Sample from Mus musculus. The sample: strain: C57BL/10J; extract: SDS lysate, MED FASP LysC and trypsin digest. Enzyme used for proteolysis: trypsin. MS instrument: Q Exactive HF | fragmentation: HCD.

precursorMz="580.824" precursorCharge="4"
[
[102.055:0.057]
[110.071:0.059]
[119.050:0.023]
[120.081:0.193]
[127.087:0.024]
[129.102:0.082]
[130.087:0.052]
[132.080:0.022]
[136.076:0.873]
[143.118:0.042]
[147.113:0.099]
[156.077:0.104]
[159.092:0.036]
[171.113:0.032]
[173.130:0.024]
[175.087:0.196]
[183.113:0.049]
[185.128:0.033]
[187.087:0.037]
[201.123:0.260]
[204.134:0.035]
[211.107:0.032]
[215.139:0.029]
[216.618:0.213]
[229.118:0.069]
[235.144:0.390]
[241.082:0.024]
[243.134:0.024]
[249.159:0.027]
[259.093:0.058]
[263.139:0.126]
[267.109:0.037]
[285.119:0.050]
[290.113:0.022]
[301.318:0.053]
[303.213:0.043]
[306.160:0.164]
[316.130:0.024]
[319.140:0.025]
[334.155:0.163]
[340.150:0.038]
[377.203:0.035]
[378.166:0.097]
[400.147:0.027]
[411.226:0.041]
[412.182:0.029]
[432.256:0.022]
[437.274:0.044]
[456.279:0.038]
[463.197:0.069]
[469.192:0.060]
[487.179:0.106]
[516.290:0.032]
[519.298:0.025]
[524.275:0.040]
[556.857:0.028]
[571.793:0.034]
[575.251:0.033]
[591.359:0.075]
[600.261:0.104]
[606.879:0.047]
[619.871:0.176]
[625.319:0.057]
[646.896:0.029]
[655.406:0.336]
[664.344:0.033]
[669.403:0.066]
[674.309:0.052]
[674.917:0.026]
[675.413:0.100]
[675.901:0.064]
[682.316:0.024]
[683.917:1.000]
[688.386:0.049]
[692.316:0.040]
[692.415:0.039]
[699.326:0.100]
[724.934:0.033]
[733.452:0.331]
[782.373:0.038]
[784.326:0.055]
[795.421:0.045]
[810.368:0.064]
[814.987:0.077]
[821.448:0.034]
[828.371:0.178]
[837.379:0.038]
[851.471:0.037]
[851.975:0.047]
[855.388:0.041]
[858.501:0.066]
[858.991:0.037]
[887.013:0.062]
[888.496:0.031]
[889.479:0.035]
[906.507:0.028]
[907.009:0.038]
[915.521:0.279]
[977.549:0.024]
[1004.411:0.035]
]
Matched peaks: 147.113 = y1 +K, 606.879 = y10 2+, 655.406 = y11 2+ +P, 437.274 = y11 3+, 683.917 = y12 2+ +G, 456.279 = y12 3+, 733.452 = y13 2+ +V, 814.987 = y14 2+ +Y, 858.501 = y15 2+ +S, 887.013 = y16 2+ +G, 915.521 = y17 2+ +G, 263.139 = b2 +YV, 378.166 = b3 +D, 855.388 = b8, 129.102 = y1-H2O, 130.087 = y1-NH3, 201.123 = y2-NH3, 646.896 = y11-NH3 2+, 674.917 = y12-H2O 2+, 724.934 = y13-NH3 2+, 906.507 = y17-H2O 2+, 907.009 = y17-NH3 2+, 674.309 = b7-H2O, 837.379 = b8-H2O, 235.144 = a2, 143.118 = internal-LG-CO, 171.113 = internal-LG, 185.128 = internal-LA, 229.118 = internal-DL, 136.076 = imm(Y)
Plausible peptides:
* YVDLGGSYVGPTQNRILRLAK, 99%
Mods: none | Calculated mass: 2319.2699 Da | Share of listed intensity explained: 54% | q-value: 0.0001 | From protein: Amine oxidase [flavin-containing] B (Maob, Q8BW75) | Protein positions: 53-73 | Protein's organism: Mus musculus | Precursor neutral mass: 2319.267 Da